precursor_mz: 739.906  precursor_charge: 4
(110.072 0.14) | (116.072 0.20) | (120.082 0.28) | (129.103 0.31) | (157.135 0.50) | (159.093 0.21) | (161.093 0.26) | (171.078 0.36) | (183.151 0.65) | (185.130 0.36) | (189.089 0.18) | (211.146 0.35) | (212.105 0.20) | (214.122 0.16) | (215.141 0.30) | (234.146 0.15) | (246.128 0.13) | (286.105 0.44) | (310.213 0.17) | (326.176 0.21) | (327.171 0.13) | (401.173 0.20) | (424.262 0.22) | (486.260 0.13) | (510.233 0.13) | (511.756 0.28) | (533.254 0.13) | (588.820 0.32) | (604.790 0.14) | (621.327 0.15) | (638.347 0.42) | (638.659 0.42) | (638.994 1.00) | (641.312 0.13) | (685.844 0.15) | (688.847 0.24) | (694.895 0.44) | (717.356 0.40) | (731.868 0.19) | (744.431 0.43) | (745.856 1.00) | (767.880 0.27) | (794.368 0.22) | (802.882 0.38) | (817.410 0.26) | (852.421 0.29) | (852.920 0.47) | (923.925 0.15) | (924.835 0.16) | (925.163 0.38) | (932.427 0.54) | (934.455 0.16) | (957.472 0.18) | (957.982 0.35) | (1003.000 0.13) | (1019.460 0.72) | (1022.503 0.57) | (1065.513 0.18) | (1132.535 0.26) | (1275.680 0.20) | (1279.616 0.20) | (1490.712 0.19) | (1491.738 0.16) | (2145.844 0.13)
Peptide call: ALADAGLKASDIDEVVLVGGMTRMPLVSK
How sure: probable, 90%
Other possibilities: n/a
Mods: none; Calculated mass: 2955.5773 Da; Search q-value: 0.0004; Neutral mass: 2955.595 Da; Residues whose order the peaks leave open: A1-L2, A3-D13, G19-V27, S28-K29
Fragment ions: 129.10 [y1-H2O]; 157.14 [a2]; 185.13 [b2]; 215.14 [y4-NH3++]; 234.15 [y2]; 588.82 [y11++]; 621.33 [b13++]; 638.35 [y12++]; 685.84 [b14++]; 694.90 [y13++]; 744.43 [y14++]; 924.84 [y27+++]; 925.16 [y27+++ iso1]

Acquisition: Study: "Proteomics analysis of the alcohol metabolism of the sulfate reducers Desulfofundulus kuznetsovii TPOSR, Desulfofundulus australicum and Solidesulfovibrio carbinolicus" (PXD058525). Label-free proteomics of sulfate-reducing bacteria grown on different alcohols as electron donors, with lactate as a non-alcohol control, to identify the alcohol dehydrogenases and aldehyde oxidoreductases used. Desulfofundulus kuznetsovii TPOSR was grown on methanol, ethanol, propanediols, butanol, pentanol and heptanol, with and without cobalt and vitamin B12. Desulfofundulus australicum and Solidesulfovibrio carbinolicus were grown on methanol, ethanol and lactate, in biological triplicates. Conditions of this sample: material: cells; genotype: wild type; treatment: electron donor: ethanol; dose: 20 mM; medium: sulfate basal medium with cobalt and vitamin B12; time: mid-exponential phase. Proteins were digested with trypsin. Acquisition: HCD on Orbitrap Exploris 480.